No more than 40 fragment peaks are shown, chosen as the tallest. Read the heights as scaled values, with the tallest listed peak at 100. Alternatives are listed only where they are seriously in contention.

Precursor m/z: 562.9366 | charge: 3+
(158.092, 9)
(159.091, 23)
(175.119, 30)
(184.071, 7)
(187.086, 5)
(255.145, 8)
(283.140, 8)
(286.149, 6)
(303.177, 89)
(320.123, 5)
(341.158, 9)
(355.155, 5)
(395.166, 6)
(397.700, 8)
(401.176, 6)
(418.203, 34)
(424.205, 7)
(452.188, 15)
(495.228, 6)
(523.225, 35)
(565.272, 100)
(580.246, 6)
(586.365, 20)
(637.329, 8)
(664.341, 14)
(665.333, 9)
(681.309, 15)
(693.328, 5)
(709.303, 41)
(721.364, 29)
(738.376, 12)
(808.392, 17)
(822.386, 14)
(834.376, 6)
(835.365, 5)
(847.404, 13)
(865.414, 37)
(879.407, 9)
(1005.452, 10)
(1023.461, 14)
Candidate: AADHGAWLGSGVFDGAR (confidence 0.99)
Mods: none | Chemical formula: C74H107N23O23 | Calculated monoisotopic mass: 1685.7910 Da | Share of listed intensity explained: 85% | Backbone bonds with an ion: 12 of 16 | Species: Ruegeria pomeroyi | Neutral mass: 1685.788 Da | Order not shown by the fragments: A1-H4, G15-A16
Peak identities: 158.092 [y1-NH3], 159.091 [imm(W)], 175.119 [y1], 283.140 [y5²⁺], 286.149 [y3-NH3], 303.177 [y3], 320.123 [int. FDG], 355.155 [b7²⁺], 395.166 [b4], 401.176 [y4-NH3], 418.203 [y4], 424.205 [y9-H2O²⁺], 452.188 [b5], 495.228 [a6], 523.225 [b6], 565.272 [y5], 664.341 [y6], 681.309 [a7], 709.303 [b7], 721.364 [y7], 808.392 [y8], 822.386 [b8], 847.404 [y9-H2O], 865.414 [y9], 879.407 [b9], 1005.452 [b11-H2O], 1023.461 [b11]

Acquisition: Species listed for the study: Alteromonas macleodii and Ruegeria pomeroyi DSS-3. The sample: strain: DSS-3; material: cells; medium: acetate. The digest was prepared with trypsin. MS instrument: Orbitrap Fusion.